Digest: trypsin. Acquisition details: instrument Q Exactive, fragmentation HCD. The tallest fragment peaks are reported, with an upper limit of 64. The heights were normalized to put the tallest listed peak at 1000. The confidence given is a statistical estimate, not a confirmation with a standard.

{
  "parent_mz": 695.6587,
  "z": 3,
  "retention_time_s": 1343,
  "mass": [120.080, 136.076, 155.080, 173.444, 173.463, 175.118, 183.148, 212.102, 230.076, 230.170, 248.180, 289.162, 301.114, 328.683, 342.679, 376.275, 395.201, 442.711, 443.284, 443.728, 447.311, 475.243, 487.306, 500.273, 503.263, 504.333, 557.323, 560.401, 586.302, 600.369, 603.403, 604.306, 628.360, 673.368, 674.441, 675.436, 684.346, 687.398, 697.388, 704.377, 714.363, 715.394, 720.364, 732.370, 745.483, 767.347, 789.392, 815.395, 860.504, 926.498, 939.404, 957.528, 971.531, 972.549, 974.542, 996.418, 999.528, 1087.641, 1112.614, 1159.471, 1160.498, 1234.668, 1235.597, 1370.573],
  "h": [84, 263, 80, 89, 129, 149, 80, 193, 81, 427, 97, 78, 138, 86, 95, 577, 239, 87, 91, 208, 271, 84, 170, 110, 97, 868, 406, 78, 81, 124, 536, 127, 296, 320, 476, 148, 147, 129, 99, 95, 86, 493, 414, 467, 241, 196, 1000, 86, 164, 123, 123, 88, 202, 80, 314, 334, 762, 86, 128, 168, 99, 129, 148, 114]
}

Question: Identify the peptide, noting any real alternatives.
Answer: {"[+229.1629]-VNNASPNYGGDYEWNR": 0.99}

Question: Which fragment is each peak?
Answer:
715.39	b5
230.17	whole tag
557.32	b3
996.42	y8
628.36	b4
136.08	imm(Y)
767.35	y5
1159.47	y9
175.12	y1
687.40	a5
600.37	a4
926.50	b7
939.40	y7
1370.57	y11
697.39	b5-H2O
443.28	b2
475.24	y3
230.08	internal-GGD
289.16	y2